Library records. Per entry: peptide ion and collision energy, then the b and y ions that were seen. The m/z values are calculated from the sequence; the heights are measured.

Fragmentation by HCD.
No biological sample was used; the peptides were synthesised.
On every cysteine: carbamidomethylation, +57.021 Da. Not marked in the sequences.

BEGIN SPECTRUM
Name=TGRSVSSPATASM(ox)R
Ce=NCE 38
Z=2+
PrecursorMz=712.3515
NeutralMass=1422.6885
#mass/charge,Int. (%),annotation
159.076,17,b2
175.119,100,y1
315.178,79,b3
402.210,21,b4
422.220,17,b9++
472.743,17,b10++
501.278,8,b5
508.262,8,b11++
588.310,29,b6
675.342,62,b7
749.361,29,y7
772.395,71,b8
836.393,4,y8
843.432,46,b9
923.425,33,y9
944.480,38,b10
1015.517,46,b11
1102.549,29,b12
1109.526,17,y11
END SPECTRUM

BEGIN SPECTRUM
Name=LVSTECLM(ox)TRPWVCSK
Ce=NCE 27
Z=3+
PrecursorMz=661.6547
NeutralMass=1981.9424
#mass/charge,Int. (%),annotation
147.113,2,y1
213.160,17,b2
234.145,2,y2
300.192,2,b3
394.175,3,y3
517.266,2,y8++
590.784,1,y9++
647.326,2,y10++
652.820,9,b11++
727.341,10,y11++
776.376,4,y6
791.862,11,y12++
795.394,2,b13++
842.386,9,y13++
885.902,100,y14++
935.436,5,y15++
END SPECTRUM

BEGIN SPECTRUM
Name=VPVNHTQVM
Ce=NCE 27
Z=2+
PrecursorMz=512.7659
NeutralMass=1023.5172
#mass/charge,Int. (%),annotation
150.058,34,y1
197.128,11,b2
249.127,31,y2
296.197,2,b3
324.677,1,b6++
377.185,1,y3
388.706,100,b7++
410.240,1,b4
438.240,30,b8++
463.232,82,y8++
478.233,2,y4
547.299,6,b5
615.292,3,y5
648.346,8,b6
729.335,8,y6
776.405,69,b7
828.403,18,y7
875.473,18,b8
925.456,35,y8
END SPECTRUM

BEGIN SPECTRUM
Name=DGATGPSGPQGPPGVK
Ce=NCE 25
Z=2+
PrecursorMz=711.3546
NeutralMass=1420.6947
#mass/charge,Int. (%),annotation
147.113,22,y1
244.093,19,b3
345.140,30,b4
400.255,16,y4
402.162,18,b5
497.308,19,y5
510.777,44,y11++
539.288,57,y12++
554.330,41,y6
589.812,84,y13++
779.441,39,y8
836.462,26,y9
923.495,13,y10
1020.547,86,y11
1077.569,100,y12
1275.596,13,b15
END SPECTRUM

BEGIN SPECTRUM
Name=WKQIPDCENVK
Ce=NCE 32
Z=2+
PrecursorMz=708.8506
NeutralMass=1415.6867
#mass/charge,Int. (%),annotation
147.113,6,y1
246.181,2,y2
315.182,20,b2
360.224,7,y3
431.192,2,y7++
443.240,31,b3
489.267,2,y4
556.324,12,b4
615.811,10,y10++
649.297,16,y5
764.324,4,y6
861.377,100,y7
974.461,25,y8
1102.520,19,y9
1171.520,1,b9
1230.615,2,y10
1270.589,1,b10
END SPECTRUM